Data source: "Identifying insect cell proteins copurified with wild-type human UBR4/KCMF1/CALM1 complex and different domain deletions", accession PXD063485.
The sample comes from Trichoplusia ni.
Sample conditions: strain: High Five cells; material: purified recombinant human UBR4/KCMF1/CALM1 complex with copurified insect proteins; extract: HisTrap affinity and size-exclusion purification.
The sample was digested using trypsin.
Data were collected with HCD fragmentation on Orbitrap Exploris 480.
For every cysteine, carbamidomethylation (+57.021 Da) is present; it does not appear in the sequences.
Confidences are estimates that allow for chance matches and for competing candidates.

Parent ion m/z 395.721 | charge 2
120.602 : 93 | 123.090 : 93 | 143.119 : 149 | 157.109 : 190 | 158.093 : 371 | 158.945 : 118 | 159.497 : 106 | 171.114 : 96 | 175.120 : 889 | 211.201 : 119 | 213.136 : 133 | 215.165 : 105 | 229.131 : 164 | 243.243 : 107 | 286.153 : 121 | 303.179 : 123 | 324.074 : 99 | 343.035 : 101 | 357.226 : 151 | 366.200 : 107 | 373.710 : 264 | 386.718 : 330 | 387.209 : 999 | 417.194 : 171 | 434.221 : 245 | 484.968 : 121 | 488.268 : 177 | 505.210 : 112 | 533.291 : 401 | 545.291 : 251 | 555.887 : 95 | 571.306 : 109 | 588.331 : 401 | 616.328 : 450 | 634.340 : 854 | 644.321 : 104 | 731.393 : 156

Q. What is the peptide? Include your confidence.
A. RTVMGAR
Conf.: confident

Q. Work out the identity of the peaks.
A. 157.11 (y1-H2O) | 158.09 (y1-NH3) | 175.12 (y1) | 229.13 (y2-NH3) | 286.15 (y3-NH3) | 303.18 (y3) | 357.23 (b3) | 386.72 (parent-H2O++) | 387.21 (parent-NH3++) | 417.19 (y4-NH3) | 434.22 (y4) | 488.27 (b4) | 533.29 (y5) | 545.29 (b5) | 588.33 (a6) | 616.33 (b6) | 634.34 (y6)